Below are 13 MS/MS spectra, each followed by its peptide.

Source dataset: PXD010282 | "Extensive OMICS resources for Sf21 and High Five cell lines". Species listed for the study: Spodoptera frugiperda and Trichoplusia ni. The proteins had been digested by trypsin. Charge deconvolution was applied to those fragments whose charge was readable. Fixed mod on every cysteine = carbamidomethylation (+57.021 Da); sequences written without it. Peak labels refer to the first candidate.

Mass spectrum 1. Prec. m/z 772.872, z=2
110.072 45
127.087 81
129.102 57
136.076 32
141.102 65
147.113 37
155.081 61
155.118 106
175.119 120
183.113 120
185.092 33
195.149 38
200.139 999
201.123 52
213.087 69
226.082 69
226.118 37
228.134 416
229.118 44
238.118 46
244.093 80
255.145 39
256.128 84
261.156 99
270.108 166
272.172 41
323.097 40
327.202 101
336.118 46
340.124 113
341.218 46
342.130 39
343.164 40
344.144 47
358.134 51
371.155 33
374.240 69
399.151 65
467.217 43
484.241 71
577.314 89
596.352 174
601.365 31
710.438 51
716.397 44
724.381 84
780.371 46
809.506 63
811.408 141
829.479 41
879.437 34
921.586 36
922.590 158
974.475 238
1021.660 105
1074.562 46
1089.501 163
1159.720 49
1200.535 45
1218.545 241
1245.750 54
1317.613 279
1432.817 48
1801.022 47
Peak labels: y1 +R = 175.119, y5 = 577.314, y6 +F = 724.381, y7 +S = 811.408, y8 +Y = 974.475, y9 +D = 1089.501, y10 +E = 1218.545, y11 +V = 1317.613, b2 +NI = 228.134, b3 +V = 327.202, y10-H2O = 1200.535, a2 = 200.139, internal-VE-CO = 201.123, internal-VE = 229.118, internal-VED = 344.144, imm Y = 136.076
What it could be:
1) NIVEDYSFGTLMR 99%

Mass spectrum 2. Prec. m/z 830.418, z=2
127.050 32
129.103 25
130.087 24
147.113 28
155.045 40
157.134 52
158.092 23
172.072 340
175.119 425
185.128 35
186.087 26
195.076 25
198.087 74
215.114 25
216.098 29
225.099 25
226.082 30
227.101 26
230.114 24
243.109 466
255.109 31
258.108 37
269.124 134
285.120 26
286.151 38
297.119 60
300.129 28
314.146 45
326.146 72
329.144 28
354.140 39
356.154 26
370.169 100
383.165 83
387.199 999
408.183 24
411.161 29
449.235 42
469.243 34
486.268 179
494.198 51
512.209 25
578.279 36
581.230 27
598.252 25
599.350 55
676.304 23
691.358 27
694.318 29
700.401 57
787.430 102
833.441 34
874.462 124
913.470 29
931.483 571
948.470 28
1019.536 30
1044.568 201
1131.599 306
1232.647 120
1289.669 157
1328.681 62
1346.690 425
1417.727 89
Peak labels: y1 +R = 175.119, y3 +PD = 387.199, y4 +V = 486.268, y5 +L = 599.350, y6 +T = 700.401, y7 +S = 787.430, y8 +S = 874.462, y9 +G = 931.483, y10 +L = 1044.568, y11 +S = 1131.599, y12 +T = 1232.647, y13 +G = 1289.669, y14 +G = 1346.690, y15 +A = 1417.727, b2 +GN = 172.072, b3 +A = 243.109, b4 +A = 314.146, y1-NH3 = 158.092, y3-NH3 = 370.169, y4-NH3 = 469.243, y9-H2O = 913.470, y14-H2O = 1328.681, b2-NH3 = 155.045, b3-H2O = 225.099, b3-NH3 = 226.082, b4-NH3 = 297.119, b5-NH3 = 354.140, b6-NH3 = 411.161, b7-NH3 = 512.209, b8-H2O = 598.252, a3 = 215.114, a4 = 286.151, internal-NA = 186.087, internal-GGT-H2O = 198.087, internal-GGT = 216.098
What it could be:
1) GNAAGGTSLGSSTLVPDR 98%

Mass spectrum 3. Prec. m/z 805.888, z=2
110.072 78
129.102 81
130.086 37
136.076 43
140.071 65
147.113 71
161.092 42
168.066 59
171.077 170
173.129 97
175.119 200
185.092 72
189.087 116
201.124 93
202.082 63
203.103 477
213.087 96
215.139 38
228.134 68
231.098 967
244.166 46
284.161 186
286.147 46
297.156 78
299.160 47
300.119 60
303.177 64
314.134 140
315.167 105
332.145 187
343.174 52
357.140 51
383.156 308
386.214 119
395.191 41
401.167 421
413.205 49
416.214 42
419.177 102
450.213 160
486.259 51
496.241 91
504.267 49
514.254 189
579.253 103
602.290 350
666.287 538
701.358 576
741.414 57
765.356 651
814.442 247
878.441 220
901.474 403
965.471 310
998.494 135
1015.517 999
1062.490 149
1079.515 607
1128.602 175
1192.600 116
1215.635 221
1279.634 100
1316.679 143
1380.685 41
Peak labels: y1 +R = 175.119, y2 +Q = 303.177, y3 +M[+15.9949] = 450.213, y4 +E = 579.253, y5 +S = 666.287, y6 +V = 765.356, y7 +I = 878.441, y8 +S = 965.471, y9 +N = 1079.515, y10 +I = 1192.600, y11 +S = 1279.634, y12 +T = 1380.685, b2 +TE = 231.098, b3 +T = 332.145, b4 +S = 419.177, y3-CH4SO = 386.214, y5-CH4SO = 602.290, y6-CH4SO = 701.358, y7-CH4SO = 814.442, y8-CH4SO = 901.474, y9-CH4SO = 1015.517, y9-NH3 = 1062.490, y10-CH4SO = 1128.602, y11-CH4SO = 1215.635, y12-CH4SO = 1316.679, b2-H2O = 213.087, b3-H2O = 314.134, b4-H2O = 401.167, b5-H2O = 514.254, a2 = 203.103, internal-TS-CO = 161.092, internal-TS-H2O = 171.077, internal-SI-CO = 173.129, internal-TS = 189.087, internal-SI = 201.124, internal-NS = 202.082, internal-IN = 228.134, internal-SIN-H2O = 297.156, internal-SIN = 315.167, internal-TSIN = 416.214
What it could be:
1) TETSINSIVSEM[+15.9949]QR 99%

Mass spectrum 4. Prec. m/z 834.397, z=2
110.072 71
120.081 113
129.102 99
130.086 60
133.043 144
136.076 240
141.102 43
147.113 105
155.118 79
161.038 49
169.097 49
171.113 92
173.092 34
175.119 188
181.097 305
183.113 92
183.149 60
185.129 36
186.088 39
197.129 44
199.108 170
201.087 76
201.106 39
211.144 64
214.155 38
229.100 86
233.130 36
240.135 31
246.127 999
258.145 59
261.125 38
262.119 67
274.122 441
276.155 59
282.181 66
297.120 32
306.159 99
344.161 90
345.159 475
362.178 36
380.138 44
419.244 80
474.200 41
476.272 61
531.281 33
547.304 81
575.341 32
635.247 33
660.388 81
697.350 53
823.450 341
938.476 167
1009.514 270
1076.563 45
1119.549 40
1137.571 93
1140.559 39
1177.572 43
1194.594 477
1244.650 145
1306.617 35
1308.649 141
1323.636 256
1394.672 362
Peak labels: y1 +R = 175.119, y2 +M = 306.159, y3 +I = 419.244, y4 +Q = 547.304, y5 +L = 660.388, y6 +Y = 823.450, y7 +D = 938.476, y8 +A = 1009.514, y9 +Q = 1137.571, y10 +G = 1194.594, y11 +E = 1323.636, y12 +A = 1394.672, b2 +CL = 274.122, b3 +A = 345.159, b4 +E = 474.200, y10-NH3 = 1177.572, y11-NH3 = 1306.617, a1 = 133.043, a2 = 246.127, internal-AE-CO = 173.092, internal-LA = 185.129, internal-GQ = 186.088, internal-AE = 201.087, imm Y = 136.076
What it could be:
1) CLAEGQADYLQIMR 99%

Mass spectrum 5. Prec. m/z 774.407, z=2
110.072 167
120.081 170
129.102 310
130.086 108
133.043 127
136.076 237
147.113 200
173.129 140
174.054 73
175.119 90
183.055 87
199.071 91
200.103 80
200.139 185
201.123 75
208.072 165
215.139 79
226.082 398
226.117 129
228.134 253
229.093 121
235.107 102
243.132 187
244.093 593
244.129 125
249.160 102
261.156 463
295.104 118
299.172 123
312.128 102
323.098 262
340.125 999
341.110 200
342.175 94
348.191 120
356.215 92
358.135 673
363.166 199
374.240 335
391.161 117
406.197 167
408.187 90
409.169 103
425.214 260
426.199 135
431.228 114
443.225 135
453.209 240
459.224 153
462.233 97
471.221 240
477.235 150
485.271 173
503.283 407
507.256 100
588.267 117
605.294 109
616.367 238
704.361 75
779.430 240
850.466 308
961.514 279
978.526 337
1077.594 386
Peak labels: y1 +K = 147.113, y2 +N = 261.156, y3 +L = 374.240, y4 +E = 503.283, y5 +I = 616.367, y6 +Y = 779.430, y7 +A = 850.466, y8 +Q = 978.526, y9 +V = 1077.594, b2 +EN = 244.093, b3 +N = 358.135, b4 +L = 471.221, y1-H2O = 129.102, y1-NH3 = 130.086, y2-NH3 = 244.129, y4-H2O = 485.271, b2-H2O = 226.082, b3-H2O = 340.125, b3-NH3 = 341.110, b4-H2O = 453.209, a4 = 443.225, internal-QA = 200.103, internal-NL-CO = 200.139, internal-IE-CO = 215.139, internal-NL = 228.134, internal-NN = 229.093, internal-AY = 235.107, internal-IE = 243.132, internal-VQA = 299.172, internal-NNL = 342.175, internal-AYI = 348.191, internal-IEL = 356.215, internal-QAY = 363.166, internal-YIE = 406.197, internal-VQAY = 462.233, internal-AYIE = 477.235, imm Y = 136.076
What it could be:
1) ENNLVQAYIELNK 99%

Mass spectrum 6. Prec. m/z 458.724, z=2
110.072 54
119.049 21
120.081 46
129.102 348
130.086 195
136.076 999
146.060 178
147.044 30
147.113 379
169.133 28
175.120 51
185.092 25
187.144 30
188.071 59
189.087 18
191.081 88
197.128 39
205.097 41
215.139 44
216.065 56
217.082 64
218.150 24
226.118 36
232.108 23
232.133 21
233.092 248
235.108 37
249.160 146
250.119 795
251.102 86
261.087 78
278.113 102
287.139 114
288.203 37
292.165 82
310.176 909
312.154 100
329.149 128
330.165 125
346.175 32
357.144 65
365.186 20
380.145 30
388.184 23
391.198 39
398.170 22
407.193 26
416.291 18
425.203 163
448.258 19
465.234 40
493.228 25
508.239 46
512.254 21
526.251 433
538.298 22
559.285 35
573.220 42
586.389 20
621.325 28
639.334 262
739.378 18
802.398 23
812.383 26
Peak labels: y1 +K = 147.113, y2 +Y = 310.176, y3 +D = 425.203, y4 +T = 526.251, y5 +I = 639.334, y6 +Y = 802.398, b2 +NY = 278.113, b3 +I = 391.198, y1-H2O = 129.102, y1-NH3 = 130.086, y2-H2O = 292.165, y3-H2O = 407.193, y4-H2O = 508.239, y5-H2O = 621.325, b2-NH3 = 261.087, a2 = 250.119, internal-IT-CO = 187.144, internal-TD-CO = 189.087, internal-IT-H2O = 197.128, internal-IT = 215.139, internal-TD = 217.082, internal-ITD-H2O = 312.154, internal-ITD = 330.165, internal-TDY = 380.145, internal-YITD = 493.228, imm Y = 136.076
What it could be:
1) NYITDYK 99%

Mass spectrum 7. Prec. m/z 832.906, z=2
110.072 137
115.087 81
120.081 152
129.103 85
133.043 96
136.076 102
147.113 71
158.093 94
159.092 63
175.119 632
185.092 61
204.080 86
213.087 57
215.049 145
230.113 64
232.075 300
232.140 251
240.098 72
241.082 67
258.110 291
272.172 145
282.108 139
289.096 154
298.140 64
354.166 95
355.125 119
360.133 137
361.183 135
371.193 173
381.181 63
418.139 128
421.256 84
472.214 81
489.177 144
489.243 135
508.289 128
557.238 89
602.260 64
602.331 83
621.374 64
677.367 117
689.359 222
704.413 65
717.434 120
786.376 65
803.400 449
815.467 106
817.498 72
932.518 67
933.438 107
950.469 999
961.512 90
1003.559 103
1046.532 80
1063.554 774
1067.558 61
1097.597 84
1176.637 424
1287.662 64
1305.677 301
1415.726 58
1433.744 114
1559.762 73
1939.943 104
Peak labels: y1 +R = 175.119, y2 +G = 232.140, y3 +E = 361.183, y4 +Q = 489.243, y5 +I = 602.331, y6 +S = 689.359, y7 +N = 803.400, y8 +F = 950.469, y9 +L = 1063.554, y10 +L = 1176.637, y11 +E = 1305.677, y12 +Q = 1433.744, b2 +AC = 232.075, b3 +Q = 360.133, b4 +E = 489.177, b5 +L = 602.260, y1-NH3 = 158.093, y4-NH3 = 472.214, y7-NH3 = 786.376, y8-NH3 = 933.438, y9-NH3 = 1046.532, y11-H2O = 1287.662, y12-H2O = 1415.726, a2 = 204.080, internal-QE-CO = 230.113, internal-QE-H2O = 240.098, internal-QE = 258.110, internal-CQ = 289.096, internal-QEL = 371.193, internal-CQE = 418.139, imm F = 120.081, imm C(cam) = 133.043
What it could be:
1) ACQELLFNSIQEGR 99%

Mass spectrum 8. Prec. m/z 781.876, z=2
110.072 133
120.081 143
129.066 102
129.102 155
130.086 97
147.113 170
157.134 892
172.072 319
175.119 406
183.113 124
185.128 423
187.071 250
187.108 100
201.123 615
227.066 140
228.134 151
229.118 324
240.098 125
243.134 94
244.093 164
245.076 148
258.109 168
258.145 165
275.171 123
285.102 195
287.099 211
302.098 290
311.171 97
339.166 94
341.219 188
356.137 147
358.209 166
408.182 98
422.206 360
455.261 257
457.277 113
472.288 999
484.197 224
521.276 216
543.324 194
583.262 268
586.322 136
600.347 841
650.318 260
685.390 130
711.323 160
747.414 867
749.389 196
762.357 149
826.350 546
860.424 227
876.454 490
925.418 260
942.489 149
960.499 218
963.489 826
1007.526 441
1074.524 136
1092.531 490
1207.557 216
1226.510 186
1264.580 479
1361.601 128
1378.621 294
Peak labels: y1 +R = 175.119, y4 +PSI = 472.288, y5 +A = 543.324, y6 +G = 600.347, y7 +F = 747.414, y8 +E = 876.454, y9 +S = 963.489, y10 +E = 1092.531, y11 +D = 1207.557, y12 +G = 1264.580, y13 +N = 1378.621, b2 +AL = 185.128, y3-NH3 = 358.209, y4-NH3 = 455.261, y10-H2O = 1074.524, y13-NH3 = 1361.601, b4-NH3 = 339.166, a2 = 157.134, internal-GA = 129.066, internal-NG = 172.072, internal-SI-H2O = 183.113, internal-SI = 201.123, internal-DE-H2O = 227.066, internal-LN = 228.134, internal-DE = 245.076, internal-NGD = 287.099, internal-GDE = 302.098, imm F = 120.081
What it could be:
1) ALNGDESEFGAPSIR 99%

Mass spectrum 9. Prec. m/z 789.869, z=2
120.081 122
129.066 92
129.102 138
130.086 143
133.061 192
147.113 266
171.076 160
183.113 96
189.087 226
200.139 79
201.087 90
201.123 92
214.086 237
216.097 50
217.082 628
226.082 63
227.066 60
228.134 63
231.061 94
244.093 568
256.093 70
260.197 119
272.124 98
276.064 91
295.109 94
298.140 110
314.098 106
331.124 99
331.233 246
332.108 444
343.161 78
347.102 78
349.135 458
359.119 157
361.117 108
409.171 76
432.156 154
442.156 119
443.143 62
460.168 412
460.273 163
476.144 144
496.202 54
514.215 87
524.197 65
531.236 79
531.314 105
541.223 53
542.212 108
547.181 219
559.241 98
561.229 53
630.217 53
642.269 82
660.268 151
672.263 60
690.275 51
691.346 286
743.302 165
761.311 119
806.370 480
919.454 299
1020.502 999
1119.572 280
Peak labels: y1 +K = 147.113, y2 +I = 260.197, y3 +A = 331.233, y4 +E = 460.273, y5 +A = 531.314, y6 +C = 691.346, y7 +D = 806.370, y8 +I = 919.454, y9 +T = 1020.502, y10 +V = 1119.572, b2 +TD = 217.082, b3 +D = 332.108, b4 +Q = 460.168, b5 +V = 559.241, y1-H2O = 129.102, y1-NH3 = 130.086, b3-H2O = 314.098, b4-H2O = 442.156, b4-NH3 = 443.143, b5-H2O = 541.223, b5-NH3 = 542.212, b6-H2O = 642.269, a2 = 189.087, internal-VT-H2O = 183.113, internal-QV-CO = 200.139, internal-AE = 201.087, internal-VT = 201.123, internal-DQ-CO = 216.097, internal-QV = 228.134, internal-DD = 231.061, internal-DQ = 244.093, internal-AEA = 272.124, internal-DC = 276.064, internal-DQV = 343.161, internal-DCA = 347.102, internal-DDQ = 359.119, internal-CAE = 361.117, internal-CAEA = 432.156, internal-DCAE = 476.144
What it could be:
1) TDDQVTIDCAEAIK 99%

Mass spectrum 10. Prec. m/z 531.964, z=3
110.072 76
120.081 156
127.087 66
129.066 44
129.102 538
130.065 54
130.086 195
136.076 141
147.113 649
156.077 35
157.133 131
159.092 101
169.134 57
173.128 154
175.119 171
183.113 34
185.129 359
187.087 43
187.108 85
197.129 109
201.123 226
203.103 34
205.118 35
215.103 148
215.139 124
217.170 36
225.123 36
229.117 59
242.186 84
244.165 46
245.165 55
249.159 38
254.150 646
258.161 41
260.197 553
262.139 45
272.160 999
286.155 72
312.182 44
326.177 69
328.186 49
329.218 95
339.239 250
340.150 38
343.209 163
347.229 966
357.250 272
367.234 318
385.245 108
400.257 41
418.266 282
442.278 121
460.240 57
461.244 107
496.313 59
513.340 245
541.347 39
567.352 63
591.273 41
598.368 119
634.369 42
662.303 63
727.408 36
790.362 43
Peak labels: y1 +R = 175.119, y3 +PA = 343.209, y4 +V = 442.278, y5 +V = 541.347, y6 +G = 598.368, y7 +E = 727.408, b5 = 567.352, imm W = 159.092
What it could be:
1) KPDLLWNEGVVPAR 90%

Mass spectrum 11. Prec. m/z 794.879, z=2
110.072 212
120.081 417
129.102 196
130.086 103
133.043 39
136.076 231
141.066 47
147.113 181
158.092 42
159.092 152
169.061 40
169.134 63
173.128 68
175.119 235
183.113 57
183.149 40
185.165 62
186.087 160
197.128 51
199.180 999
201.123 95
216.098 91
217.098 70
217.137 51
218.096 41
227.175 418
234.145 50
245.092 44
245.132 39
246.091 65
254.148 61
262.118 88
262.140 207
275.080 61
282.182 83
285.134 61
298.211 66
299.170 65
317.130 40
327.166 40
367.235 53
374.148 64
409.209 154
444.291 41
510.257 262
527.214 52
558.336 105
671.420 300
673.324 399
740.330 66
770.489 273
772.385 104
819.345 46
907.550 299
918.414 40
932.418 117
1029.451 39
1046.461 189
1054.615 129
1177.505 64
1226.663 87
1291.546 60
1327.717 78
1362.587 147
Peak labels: y1 +K = 147.113, y2 +D = 262.140, y3 +F = 409.209, y4 +T = 510.257, y5 +Y = 673.324, y6 +V = 772.385, y7 +C = 932.418, y8 +N = 1046.461, y9 +M = 1177.505, y10 +N = 1291.546, y11 +A = 1362.587, b2 +LI = 227.175, b3 +A = 298.211, y1-H2O = 129.102, y1-NH3 = 130.086, a2 = 199.180, internal-AN-CO = 158.092, internal-AN = 186.087, internal-NM-CO = 218.096, internal-NM = 246.091, internal-NC = 275.080, internal-IAN = 299.170, internal-ANM = 317.130, internal-NCV = 374.148, internal-YTFD = 527.214, imm F = 120.081, imm C(cam) = 133.043, imm Y = 136.076
What it could be:
1) LIANMNCVYTFDK 99%

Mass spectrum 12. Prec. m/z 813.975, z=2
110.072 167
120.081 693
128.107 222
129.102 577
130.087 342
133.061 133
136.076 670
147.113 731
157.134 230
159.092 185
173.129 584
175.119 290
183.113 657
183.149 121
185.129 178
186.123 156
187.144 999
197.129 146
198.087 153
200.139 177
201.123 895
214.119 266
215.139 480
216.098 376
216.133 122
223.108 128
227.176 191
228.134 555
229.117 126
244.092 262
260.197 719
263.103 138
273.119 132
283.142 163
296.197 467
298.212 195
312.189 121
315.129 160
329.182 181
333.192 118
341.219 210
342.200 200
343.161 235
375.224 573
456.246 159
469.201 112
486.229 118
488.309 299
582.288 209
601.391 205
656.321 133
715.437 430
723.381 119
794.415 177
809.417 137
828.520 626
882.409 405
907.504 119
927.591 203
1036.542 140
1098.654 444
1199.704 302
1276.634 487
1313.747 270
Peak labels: y1 +K = 147.113, y2 +I = 260.197, y3 +D = 375.224, y4 +I = 488.309, y5 +L = 601.391, y6 +N = 715.437, y7 +L = 828.520, y8 +V = 927.591, y10 +GN = 1098.654, y11 +T = 1199.704, y12 +N = 1313.747, b2 +VT = 201.123, y1-H2O = 129.102, y1-NH3 = 130.087, b2-H2O = 183.113, b3-H2O = 296.197, a2 = 173.129, internal-NTG = 273.119, internal-TIN = 329.182, internal-LNL = 341.219, internal-LID = 342.200, internal-NLID = 456.246
What it could be:
1) VTINTGNVLNLIDIK 99%

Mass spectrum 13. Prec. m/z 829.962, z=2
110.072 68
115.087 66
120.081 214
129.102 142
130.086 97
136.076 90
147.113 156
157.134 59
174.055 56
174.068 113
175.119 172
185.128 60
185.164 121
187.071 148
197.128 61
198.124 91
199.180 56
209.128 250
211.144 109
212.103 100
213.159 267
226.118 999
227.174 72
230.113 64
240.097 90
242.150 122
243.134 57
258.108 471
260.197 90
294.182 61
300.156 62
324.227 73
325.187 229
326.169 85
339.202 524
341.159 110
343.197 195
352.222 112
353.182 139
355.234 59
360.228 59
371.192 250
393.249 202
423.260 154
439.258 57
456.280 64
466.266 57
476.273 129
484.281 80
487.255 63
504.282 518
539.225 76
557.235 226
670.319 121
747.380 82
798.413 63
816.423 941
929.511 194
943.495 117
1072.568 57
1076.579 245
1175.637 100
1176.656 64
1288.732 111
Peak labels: y1 +K = 147.113, y2 +I = 260.197, y4 +SE = 476.273, y7 +PGW = 816.423, y8 +L = 929.511, y9 +F = 1076.579, y10 +V = 1175.637, y11 +L = 1288.732, b2 +EG = 187.071, b3 +A = 258.108, b4 +I = 371.192, b5 +L = 484.281, y1-H2O = 129.102, y1-NH3 = 130.086, y7-H2O = 798.413, b3-H2O = 240.097, b4-H2O = 353.182, b5-H2O = 466.266, a3 = 230.113, a4 = 343.197, a5 = 456.280, internal-GAI = 242.150, internal-PGW = 341.159, internal-GAIL = 355.234, internal-LVF = 360.228, internal-PGWSE = 557.235, internal-PGWSEI = 670.319, imm F = 120.081
What it could be:
1) EGAILVFLPGWSEIK 99%